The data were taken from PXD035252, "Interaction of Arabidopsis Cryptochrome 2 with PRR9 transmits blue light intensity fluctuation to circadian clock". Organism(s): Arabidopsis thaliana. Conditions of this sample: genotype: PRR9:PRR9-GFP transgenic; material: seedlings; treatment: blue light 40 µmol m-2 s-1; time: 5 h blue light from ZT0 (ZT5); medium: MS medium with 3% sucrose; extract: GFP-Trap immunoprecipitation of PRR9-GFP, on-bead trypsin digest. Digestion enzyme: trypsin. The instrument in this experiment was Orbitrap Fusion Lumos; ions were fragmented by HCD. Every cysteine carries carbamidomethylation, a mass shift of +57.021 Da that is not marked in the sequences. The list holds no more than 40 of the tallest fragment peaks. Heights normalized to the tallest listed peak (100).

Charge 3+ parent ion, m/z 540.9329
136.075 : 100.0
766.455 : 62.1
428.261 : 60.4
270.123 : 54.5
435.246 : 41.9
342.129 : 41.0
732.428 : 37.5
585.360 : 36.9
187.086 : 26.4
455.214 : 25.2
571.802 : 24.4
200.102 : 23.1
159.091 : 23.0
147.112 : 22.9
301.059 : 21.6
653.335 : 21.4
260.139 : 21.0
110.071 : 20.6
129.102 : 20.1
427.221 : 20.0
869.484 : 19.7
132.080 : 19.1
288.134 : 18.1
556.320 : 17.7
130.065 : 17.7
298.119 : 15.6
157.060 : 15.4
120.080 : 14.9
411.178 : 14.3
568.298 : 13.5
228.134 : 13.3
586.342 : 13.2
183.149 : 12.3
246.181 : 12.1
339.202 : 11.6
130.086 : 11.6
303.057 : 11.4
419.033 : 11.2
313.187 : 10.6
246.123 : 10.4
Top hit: EWYSWHFPELVK [99%]
Modified residues: none
Intensity explained: 46%
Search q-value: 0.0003
Neutral mass: 1619.777 Da
Order taken from the database: E1-W2, S4-W5, P8-L10
Fragment assignments:
| m/z | ion |
|---|---|
| 147.11 | y(1) |
| 246.18 | y(2) |
| 585.36 | y(5) |
| 732.43 | y(6) |
| 869.48 | y(7) |
| 435.25 | y(7)(2+) |
| 571.80 | y(9)(2+) |
| 653.34 | y(10)(2+) |
| 129.10 | y(1)-18 |
| 130.09 | y(1)-17 |
| 298.12 | b(2)-18 |
| 288.13 | a(2) |
| 411.18 | int(SWH) |
| 110.07 | imm H |
| 120.08 | imm F |
| 136.08 | imm Y |
| 159.09 | imm W |